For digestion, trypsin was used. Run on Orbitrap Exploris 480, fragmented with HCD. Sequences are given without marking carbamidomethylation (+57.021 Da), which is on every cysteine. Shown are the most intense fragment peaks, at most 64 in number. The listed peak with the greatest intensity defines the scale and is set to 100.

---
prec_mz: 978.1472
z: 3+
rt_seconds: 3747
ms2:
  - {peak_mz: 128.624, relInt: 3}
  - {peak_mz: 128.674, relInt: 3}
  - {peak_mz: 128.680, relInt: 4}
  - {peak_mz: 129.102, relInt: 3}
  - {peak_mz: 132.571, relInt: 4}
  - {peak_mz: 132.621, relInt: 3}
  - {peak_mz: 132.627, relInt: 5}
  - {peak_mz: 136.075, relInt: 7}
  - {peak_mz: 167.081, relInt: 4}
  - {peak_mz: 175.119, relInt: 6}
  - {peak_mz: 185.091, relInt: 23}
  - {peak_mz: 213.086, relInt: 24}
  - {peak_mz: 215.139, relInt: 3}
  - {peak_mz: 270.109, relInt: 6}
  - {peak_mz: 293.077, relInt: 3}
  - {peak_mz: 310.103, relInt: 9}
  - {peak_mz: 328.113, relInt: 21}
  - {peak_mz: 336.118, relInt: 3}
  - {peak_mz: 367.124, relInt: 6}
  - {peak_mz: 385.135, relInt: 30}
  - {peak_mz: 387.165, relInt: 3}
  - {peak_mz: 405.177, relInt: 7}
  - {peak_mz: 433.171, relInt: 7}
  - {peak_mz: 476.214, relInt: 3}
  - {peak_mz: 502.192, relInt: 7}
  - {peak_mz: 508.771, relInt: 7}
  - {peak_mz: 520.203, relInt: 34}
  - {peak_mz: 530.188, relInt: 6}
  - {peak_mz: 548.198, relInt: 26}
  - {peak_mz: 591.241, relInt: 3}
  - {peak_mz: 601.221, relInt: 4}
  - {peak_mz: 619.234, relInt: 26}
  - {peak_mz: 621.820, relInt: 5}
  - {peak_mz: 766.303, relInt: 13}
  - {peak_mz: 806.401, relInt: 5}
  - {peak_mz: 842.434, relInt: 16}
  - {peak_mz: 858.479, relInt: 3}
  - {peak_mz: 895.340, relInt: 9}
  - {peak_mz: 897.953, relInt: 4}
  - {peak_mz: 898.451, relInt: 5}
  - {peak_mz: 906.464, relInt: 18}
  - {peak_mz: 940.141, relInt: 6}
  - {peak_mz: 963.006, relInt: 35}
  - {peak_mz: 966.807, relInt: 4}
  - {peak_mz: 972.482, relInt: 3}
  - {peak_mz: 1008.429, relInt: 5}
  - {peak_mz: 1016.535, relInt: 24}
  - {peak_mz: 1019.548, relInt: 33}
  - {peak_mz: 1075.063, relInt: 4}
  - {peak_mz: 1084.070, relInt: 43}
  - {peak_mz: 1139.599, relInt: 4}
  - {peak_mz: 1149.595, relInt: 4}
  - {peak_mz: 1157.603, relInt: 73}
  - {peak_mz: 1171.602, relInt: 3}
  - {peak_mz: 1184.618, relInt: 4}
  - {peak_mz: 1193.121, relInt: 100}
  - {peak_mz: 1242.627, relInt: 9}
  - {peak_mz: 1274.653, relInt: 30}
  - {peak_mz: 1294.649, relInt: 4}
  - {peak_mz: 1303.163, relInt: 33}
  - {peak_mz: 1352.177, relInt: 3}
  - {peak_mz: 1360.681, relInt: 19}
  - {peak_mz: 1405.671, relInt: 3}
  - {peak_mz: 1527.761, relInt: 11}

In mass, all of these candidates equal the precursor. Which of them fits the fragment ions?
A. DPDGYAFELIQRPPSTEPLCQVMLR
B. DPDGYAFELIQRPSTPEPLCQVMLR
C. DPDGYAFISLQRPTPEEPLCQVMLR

B, which is DPDGYAFELIQRPSTPEPLCQVMLR.

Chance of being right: 99%
Peak identities: 136.075: imm Y; 175.119: y1; 185.091: a2; 213.086: b2; 270.109: int. PDG; 310.103: b3-H2O; 328.113: b3; 336.118: int. DGY; 367.124: b4-H2O; 385.135: b4; 433.171: int. PDGY; 508.771: y8++; 520.203: a5; 530.188: b5-H2O; 548.198: b5; 591.241: a6; 601.221: b6-H2O; 619.234: b6; 621.820: y10++; 766.303: b7; 806.401: y6; 842.434: y14++; 895.340: b8; 897.953: y15-NH3++; 898.451: y15-NH3++ iso1; 906.464: y15++; 963.006: y16++; 1008.429: b9; 1016.535: y8; 1019.548: y17++; 1075.063: y18-H2O++; 1084.070: y18++; 1157.603: y19++; 1184.618: y20-NH3++; 1193.121: y20++; 1242.627: y10; 1274.653: y21++; 1294.649: y22-NH3++; 1303.163: y22++; 1360.681: y23++; 1405.671: b12; 1527.761: y13